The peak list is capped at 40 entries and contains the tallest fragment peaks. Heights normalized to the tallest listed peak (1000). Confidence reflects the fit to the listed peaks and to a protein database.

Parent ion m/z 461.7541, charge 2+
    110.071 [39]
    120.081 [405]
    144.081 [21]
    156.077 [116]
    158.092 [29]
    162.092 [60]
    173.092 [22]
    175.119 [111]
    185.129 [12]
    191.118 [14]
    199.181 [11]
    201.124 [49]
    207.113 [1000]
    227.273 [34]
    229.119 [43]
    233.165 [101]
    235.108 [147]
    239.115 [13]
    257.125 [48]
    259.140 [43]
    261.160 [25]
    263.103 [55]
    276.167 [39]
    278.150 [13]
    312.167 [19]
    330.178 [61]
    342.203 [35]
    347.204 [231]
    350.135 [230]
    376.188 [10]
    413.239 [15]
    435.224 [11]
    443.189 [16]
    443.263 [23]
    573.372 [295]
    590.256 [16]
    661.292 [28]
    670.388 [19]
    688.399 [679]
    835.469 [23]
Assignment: SFDLIATR (prob. 0.99)
Monoisotopic mass: 921.4920 Da; Backbone bonds with an ion: 6 of 7; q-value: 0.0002; Observed mass: 921.494 Da; Residues whose order the peaks leave open: none
Assignments:
* 120.081 = imm(F)
* 158.092 = y1-NH3
* 173.092 = internal AT
* 175.119 = y1
* 185.129 = internal IA
* 201.124 = internal DL-CO
* 207.113 = a2
* 229.119 = internal DL
* 235.108 = b2
* 259.140 = y2-NH3
* 263.103 = internal FD
* 276.167 = y2
* 330.178 = y3-NH3
* 342.203 = internal DLI
* 347.204 = y3
* 350.135 = b3
* 376.188 = internal FDL
* 413.239 = internal DLIA
* 443.263 = y4-NH3
* 573.372 = y5
* 670.388 = y6-H2O
* 688.399 = y6
* 835.469 = y7

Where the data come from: Proteins were subjected to digestion with trypsin. Ion dissociation was performed by HCD.